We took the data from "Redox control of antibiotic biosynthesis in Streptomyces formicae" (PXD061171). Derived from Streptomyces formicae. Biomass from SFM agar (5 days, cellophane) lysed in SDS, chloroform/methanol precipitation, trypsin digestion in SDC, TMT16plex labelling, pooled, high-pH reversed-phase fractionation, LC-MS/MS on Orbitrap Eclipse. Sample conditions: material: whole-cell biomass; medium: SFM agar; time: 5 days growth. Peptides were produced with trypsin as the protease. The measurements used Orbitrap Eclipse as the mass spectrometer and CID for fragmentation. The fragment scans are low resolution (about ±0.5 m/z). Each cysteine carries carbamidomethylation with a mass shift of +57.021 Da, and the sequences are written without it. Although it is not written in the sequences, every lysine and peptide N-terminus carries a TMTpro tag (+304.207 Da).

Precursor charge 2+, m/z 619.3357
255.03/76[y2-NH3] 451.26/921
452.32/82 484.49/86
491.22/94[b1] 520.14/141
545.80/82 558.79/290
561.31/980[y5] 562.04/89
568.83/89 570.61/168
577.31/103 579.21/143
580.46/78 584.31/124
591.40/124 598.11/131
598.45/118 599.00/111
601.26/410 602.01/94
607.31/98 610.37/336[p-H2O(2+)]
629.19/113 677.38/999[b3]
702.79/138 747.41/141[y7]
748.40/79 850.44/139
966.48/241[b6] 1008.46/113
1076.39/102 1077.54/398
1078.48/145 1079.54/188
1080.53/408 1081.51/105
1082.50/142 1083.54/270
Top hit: WADAFAPR
Match confidence: 99%
Other candidates: nothing close
PTMs: only the fixed ones
Formula: C52[13C]7H85N13[15N]2O14
Theoretical neutral mass: 1236.6576 Da
Backbone bonds with an ion: 3 of 7
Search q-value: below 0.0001
Protein: Uncharacterized protein (KY5_1143c, A0A291Q353)
Residues: 1260-1267
Taxon: Streptomyces formicae
Order not shown by the fragments: A2-D3, A4-A6, P7-R8